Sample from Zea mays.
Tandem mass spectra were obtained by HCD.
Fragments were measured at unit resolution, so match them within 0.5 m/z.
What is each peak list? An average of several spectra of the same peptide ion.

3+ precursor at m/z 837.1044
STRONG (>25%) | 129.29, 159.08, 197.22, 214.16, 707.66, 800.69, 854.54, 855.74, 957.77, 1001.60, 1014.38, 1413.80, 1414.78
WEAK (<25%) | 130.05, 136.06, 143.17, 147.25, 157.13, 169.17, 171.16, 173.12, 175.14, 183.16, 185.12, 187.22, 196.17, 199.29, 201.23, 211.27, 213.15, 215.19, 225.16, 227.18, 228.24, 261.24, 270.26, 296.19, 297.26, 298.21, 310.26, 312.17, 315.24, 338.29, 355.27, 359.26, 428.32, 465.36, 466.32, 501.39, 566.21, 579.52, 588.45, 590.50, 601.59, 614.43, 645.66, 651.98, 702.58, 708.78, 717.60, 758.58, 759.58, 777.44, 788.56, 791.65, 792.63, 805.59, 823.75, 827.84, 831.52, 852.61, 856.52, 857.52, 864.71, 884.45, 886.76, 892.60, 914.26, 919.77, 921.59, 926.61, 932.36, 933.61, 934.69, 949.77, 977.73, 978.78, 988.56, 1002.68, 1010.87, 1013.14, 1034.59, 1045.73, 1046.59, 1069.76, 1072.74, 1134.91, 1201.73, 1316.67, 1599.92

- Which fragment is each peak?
  136.06  imm(Y)
159.08  imm(W)
175.14  y1
214.16  a2
338.29  y2
355.27  b3
359.26  y5^2
465.36  b4-H2O
501.39  y7^2
588.45  y4
601.59  y9^2
707.66  y11^2
717.60  y5
800.69  y12^2
831.52  prec-H2O^3
854.54  y6
855.74  y13-H2O^2
864.71  y13^2
892.60  b8-H2O
914.26  y14^2
957.77  y15^2
1001.60  y7
1002.68  y7+i
1014.38  y16^2
1134.91  y18^2
1201.73  y9
1316.67  y10
1413.80  y11
1414.78  y11+i
1599.92  y12

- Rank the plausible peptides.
  QIIQLSVQWPDTVFHEHLYR (99%)

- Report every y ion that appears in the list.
  y1, y2, y4, y5, y6, y7, y9, y10, y11, y12, y13, y14, y15, y16 and y18.

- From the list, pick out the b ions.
  b3.